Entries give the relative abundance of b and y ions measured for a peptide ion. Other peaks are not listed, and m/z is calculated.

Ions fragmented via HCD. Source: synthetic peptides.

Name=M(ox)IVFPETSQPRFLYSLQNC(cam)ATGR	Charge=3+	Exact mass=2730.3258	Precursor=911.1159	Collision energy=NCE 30
- 175.119 | 2 [y1]
- 261.127 | 38 [b2]
- 360.195 | 56 [b3]
- 507.264 | 4 [b4]
- 678.299 | 2 [y6]
- 793.399 | 3 [y13²⁺]
- 806.357 | 2 [y7]
- 841.925 | 6 [y14²⁺]
- 906.953 | 1 [b15²⁺]
- 949.471 | 3 [y16²⁺]
- 999.994 | 9 [y17²⁺]
- 1006.473 | 2 [y9]
- 1064.516 | 5 [y18²⁺]
- 1113.042 | 100 [y19²⁺]
- 1146.550 | 1 [b10]
- 1169.537 | 2 [y10]
- 1186.576 | 61 [y20²⁺]
- 1236.110 | 42 [y21²⁺]
- 1292.652 | 3 [y22²⁺]
$$$$

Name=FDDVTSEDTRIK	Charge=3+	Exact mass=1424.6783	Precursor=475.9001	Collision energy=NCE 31
- 147.113 | 11 [y1]
- 259.176 | 9 [y4²⁺]
- 260.197 | 5 [y2]
- 263.103 | 31 [b2]
- 316.690 | 2 [y5²⁺]
- 378.130 | 30 [b3]
- 381.211 | 6 [y6²⁺]
- 416.298 | 6 [y3]
- 424.727 | 28 [y7²⁺]
- 475.251 | 68 [y8²⁺]
- 477.198 | 1 [b4]
- 517.346 | 63 [y4]
- 524.785 | 24 [y9²⁺]
- 582.299 | 34 [y10²⁺]
- 632.373 | 40 [y5]
- 639.812 | 55 [y11²⁺]
- 761.415 | 42 [y6]
- 848.447 | 93 [y7]
- 949.495 | 100 [y8]
- 1048.563 | 5 [y9]
$$$$

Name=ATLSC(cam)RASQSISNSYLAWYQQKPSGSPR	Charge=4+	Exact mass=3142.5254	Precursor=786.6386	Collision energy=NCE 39
- 173.092 | 16 [b2]
- 175.119 | 8 [y1]
- 252.132 | 1 [y5²⁺]
- 272.172 | 11 [y2]
- 286.176 | 1 [b3]
- 300.659 | 1 [y6²⁺]
- 359.204 | 3 [y3]
- 364.706 | 2 [y7²⁺]
- 373.208 | 2 [b4]
- 416.225 | 5 [y4]
- 488.237 | 2 [b9²⁺]
- 492.765 | 2 [y9²⁺]
- 503.257 | 7 [y5]
- 531.753 | 2 [b10²⁺]
- 574.296 | 11 [y10²⁺]
- 588.296 | 2 [b11²⁺]
- 600.310 | 100 [y6]
- 667.336 | 9 [y11²⁺]
- 689.340 | 4 [b6]
- 702.855 | 9 [y12²⁺]
- 728.405 | 23 [y7]
- 760.377 | 4 [b7]
- 840.928 | 2 [y14²⁺]
- 847.409 | 6 [b8]
- 856.464 | 19 [y8]
- 884.444 | 1 [y15²⁺]
- 975.468 | 8 [b9]
- 984.522 | 21 [y9]
- 1062.500 | 12 [b10]
- 1147.585 | 33 [y10]
- 1175.584 | 4 [b11]
- 1262.616 | 2 [b12]
- 1333.665 | 18 [y11]
- 1404.702 | 17 [y12]
- 1517.786 | 5 [y13]
$$$$

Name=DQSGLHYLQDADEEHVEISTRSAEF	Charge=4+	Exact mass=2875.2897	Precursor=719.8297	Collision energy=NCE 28
- 166.086 | 22 [y1]
- 244.093 | 91 [b2]
- 295.129 | 1 [y2]
- 331.125 | 7 [b3]
- 401.180 | 3 [b7²⁺]
- 521.751 | 3 [b9²⁺]
- 638.320 | 27 [y11²⁺]
- 702.841 | 12 [y12²⁺]
- 710.347 | 13 [y6]
- 767.363 | 10 [y13²⁺]
- 792.696 | 20 [y20³⁺]
- 797.379 | 39 [y7]
- 801.339 | 11 [b14²⁺]
- 801.353 | 11 [b7]
- 824.876 | 23 [y14²⁺]
- 830.391 | 8 [y21³⁺]
- 849.398 | 22 [y22³⁺]
- 860.395 | 32 [y15²⁺]
- 861.397 | 18 [b23³⁺]
- 878.409 | 100 [y23³⁺]
- 904.411 | 7 [b24³⁺]
- 910.463 | 30 [y8]
- 914.437 | 18 [b8]
- 917.908 | 48 [y16²⁺]
- 919.403 | 14 [b16²⁺]
- 981.937 | 14 [y17²⁺]
- 1038.479 | 21 [y18²⁺]
- 1039.505 | 60 [y9]
- 1120.011 | 21 [y19²⁺]
- 1138.574 | 24 [y10]
- 1275.633 | 4 [y11]
$$$$

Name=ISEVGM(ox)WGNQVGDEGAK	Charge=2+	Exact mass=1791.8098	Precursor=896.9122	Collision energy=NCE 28
- 147.113 | 12 [y1]
- 201.123 | 17 [b2]
- 218.150 | 5 [y2]
- 275.171 | 24 [y3]
- 330.166 | 44 [b3]
- 404.214 | 28 [y4]
- 429.234 | 18 [b4]
- 486.256 | 4 [b5]
- 519.241 | 13 [y5]
- 576.262 | 81 [y6]
- 633.291 | 13 [b6]
- 654.288 | 8 [y12²⁺]
- 675.331 | 38 [y7]
- 682.799 | 14 [y13²⁺]
- 732.333 | 28 [y14²⁺]
- 796.854 | 9 [y15²⁺]
- 803.389 | 17 [y8]
- 819.371 | 9 [b7]
- 840.370 | 13 [y16²⁺]
- 917.432 | 31 [y9]
- 974.454 | 100 [y10]
- 990.435 | 5 [b9]
- 1118.494 | 11 [b10]
- 1160.533 | 82 [y11]
- 1217.562 | 9 [b11]
- 1307.568 | 17 [y12]
- 1364.590 | 91 [y13]
- 1463.658 | 16 [y14]
$$$$

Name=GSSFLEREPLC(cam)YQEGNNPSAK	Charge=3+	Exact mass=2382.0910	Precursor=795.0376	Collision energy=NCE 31
- 145.061 | 7 [b2]
- 147.113 | 12 [y1]
- 218.150 | 16 [y2]
- 232.093 | 6 [b3]
- 305.182 | 8 [y3]
- 379.161 | 7 [b4]
- 402.235 | 89 [y4]
- 492.245 | 5 [b5]
- 502.246 | 6 [b9²⁺]
- 516.278 | 21 [y5]
- 554.257 | 6 [y10²⁺]
- 558.788 | 8 [b10²⁺]
- 630.321 | 12 [y6]
- 634.272 | 2 [y11²⁺]
- 638.803 | 15 [b11²⁺]
- 687.342 | 98 [y7]
- 720.335 | 5 [b12²⁺]
- 739.341 | 8 [y13²⁺]
- 777.389 | 21 [b7]
- 816.385 | 100 [y8]
- 881.912 | 25 [y15²⁺]
- 906.432 | 51 [b8]
- 944.443 | 42 [y9]
- 946.434 | 54 [y16²⁺]
- 1002.976 | 64 [y17²⁺]
- 1003.484 | 48 [b9]
- 1076.510 | 31 [y18²⁺]
- 1107.506 | 54 [y10]
- 1116.568 | 54 [b10]
- 1120.026 | 18 [y19²⁺]
- 1267.537 | 27 [y11]
- 1276.599 | 34 [b11]
- 1439.662 | 13 [b12]
- 1477.674 | 6 [y13]
$$$$